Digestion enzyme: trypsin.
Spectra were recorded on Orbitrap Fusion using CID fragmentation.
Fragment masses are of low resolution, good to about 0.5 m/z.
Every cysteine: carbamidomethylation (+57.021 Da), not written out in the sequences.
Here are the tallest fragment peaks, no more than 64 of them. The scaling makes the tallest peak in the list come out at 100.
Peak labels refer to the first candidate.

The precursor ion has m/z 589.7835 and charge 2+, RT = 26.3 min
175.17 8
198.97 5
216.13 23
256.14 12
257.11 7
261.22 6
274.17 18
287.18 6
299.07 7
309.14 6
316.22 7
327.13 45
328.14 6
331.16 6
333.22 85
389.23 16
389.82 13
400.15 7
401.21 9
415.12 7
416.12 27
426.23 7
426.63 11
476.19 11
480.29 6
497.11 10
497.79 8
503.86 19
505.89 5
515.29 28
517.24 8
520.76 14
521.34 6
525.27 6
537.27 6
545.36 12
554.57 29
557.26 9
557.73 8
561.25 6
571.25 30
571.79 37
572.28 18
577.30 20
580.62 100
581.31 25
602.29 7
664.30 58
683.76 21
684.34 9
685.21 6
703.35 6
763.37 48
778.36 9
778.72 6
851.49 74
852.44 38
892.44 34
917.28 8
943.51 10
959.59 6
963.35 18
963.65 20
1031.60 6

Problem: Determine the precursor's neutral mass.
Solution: 1177.552 Da; that is (m/z − 1.00728) times 2.

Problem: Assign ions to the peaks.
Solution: 175.17 [y1 +R]; 274.17 [y2 +V]; 389.23 [y3 +D]; 476.19 [y4 +S]; 577.30 [y5 +T]; 664.30 [y6 +S]; 763.37 [y7 +V]; 892.44 [y8 +E]; 963.35 [y9 +A]; 216.13 [b2 +NT]; 287.18 [b3 +A]; 416.12 [b4 +E]; 515.29 [b5 +V]; 602.29 [b6 +S]; 703.35 [b7 +T]; 256.14 [y2-H2O]; 198.97 [b2-NH3]; 580.62 [prec-H2O²⁺]

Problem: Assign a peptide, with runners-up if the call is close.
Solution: NTAEVSTSDVR
Chance of being right: 0.99

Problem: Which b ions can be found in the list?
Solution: b2, b3, b4, b5, b6 and b7.

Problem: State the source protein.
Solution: Uncharacterized protein (AB1Y20_008974, A0AB34K2I1), residues 16 to 26.